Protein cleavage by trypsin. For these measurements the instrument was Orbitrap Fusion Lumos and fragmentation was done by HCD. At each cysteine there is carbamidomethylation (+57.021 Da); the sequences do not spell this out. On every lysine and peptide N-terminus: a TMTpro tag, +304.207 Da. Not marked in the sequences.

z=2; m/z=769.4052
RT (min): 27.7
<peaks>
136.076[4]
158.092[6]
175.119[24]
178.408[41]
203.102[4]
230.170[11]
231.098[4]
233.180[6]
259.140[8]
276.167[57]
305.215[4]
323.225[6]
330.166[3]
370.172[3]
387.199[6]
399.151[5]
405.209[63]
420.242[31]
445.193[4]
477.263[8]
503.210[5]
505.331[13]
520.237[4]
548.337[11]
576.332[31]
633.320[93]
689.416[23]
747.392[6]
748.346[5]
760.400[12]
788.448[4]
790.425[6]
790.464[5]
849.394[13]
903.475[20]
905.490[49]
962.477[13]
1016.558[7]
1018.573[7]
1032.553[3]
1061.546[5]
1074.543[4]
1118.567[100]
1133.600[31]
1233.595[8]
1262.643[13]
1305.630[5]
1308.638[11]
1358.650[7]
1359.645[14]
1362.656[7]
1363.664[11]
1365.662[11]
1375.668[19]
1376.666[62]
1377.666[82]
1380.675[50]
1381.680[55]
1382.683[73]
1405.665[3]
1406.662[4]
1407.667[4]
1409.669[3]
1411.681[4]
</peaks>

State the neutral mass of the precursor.
By the relation M = (m/z − 1.00728) × 2, M is 1536.796 Da.

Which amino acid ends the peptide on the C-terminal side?
R = arginine.

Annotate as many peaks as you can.
y1 +R = 175.119, y2 +T = 276.167, y3 +E = 405.209, y4 +D = 520.237, y5 +L = 633.320, y6 +D = 748.346, y7 +T = 849.394, y8 +I = 962.477, y9 +V = 1061.546, y10 +G = 1118.567, b1 +D = 420.242, b2 +G = 477.263, b3 +V = 576.332, b4 +I = 689.416, b5 +T = 790.464, b6 +D = 905.490, b7 +L = 1018.573, b8 +D = 1133.600, b9 +E = 1262.643, y1-17 = 158.092, y2-17 = 259.140, y3-18 = 387.199, y4-17 = 503.210, a3 = 548.337, p-18^2 = 760.400, internal-ET-28 = 203.102, internal-ET = 231.098, internal-ITD = 330.166, internal-TDLD = 445.193, intact tag = 305.215

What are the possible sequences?
DGVITDLDETR (confidence 99%)

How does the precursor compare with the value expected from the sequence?
The calculated m/z is 769.4051, so the error is +0.2 ppm.

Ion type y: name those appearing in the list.
y1, y2, y3, y4, y5, y6, y7, y8, y9 and y10.

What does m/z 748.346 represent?
The peak at m/z 748.346 belongs to y6, i.e. the last 6 residues (DLDETR), charge 1+.